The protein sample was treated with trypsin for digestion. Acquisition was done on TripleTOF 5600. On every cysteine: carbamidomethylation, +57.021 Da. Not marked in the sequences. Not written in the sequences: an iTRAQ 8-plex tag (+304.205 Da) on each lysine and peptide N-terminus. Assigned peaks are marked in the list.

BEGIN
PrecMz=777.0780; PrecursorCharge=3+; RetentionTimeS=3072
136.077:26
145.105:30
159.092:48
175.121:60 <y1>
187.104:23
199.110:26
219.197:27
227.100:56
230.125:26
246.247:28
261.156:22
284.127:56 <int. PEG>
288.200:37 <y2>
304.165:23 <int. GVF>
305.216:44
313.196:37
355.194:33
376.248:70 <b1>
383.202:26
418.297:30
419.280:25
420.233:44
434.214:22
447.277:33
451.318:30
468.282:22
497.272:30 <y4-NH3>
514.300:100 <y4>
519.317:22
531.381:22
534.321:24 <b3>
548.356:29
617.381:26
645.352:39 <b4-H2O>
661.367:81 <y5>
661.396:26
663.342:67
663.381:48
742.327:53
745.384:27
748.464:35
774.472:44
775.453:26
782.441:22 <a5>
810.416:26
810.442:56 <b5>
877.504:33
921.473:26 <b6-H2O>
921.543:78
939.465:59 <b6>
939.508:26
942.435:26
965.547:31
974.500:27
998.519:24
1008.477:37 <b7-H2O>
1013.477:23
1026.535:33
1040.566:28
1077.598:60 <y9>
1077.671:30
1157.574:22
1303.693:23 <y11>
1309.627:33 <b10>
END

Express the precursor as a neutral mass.
2328.212 Da. Working: subtract the proton mass 1.00728 from the m/z, then multiply by 3.

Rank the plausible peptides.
{"AASEFESPEGVFLFPELR": "secure"}

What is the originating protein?
Calsyntenin 1 (CLSTN1, A0ABI8A589), residues 839 to 856.

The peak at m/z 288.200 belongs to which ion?
At m/z 288.200: y2, corresponding to the last 2 residues (LR), charge 1+.